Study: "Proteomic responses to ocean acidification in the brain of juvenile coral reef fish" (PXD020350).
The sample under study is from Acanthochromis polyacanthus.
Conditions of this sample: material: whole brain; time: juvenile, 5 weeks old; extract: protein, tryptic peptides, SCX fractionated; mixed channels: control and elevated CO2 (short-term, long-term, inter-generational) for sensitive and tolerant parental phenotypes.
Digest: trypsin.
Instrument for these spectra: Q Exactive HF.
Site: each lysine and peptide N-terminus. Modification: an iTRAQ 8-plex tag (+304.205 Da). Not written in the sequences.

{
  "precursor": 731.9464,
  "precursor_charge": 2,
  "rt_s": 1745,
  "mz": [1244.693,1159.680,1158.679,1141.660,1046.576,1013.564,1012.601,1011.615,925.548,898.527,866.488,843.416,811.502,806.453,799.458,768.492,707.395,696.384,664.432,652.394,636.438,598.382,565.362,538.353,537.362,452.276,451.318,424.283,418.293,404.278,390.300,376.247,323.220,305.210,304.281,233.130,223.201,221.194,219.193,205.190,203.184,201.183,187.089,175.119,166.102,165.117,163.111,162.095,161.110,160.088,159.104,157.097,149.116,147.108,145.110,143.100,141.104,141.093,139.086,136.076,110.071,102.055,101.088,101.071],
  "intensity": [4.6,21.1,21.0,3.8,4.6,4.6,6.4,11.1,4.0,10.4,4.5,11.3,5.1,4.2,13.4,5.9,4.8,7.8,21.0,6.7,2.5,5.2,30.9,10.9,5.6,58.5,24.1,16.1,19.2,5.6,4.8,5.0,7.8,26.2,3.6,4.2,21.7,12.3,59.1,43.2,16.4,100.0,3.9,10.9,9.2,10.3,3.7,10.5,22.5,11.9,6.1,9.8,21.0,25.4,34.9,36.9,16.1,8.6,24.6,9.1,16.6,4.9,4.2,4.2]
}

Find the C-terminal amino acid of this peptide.
Lysine, symbol K.

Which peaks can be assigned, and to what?
451.318: y1
538.353: y2
652.394: y3
799.458: y4
898.527: y5
1011.615: y6
452.276: b1
565.362: b2
664.432: b3
811.502: b4
925.548: b5
424.283: a1
537.362: a2
636.438: a3
305.210: intact tag

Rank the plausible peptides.
FLVFNSK, 99%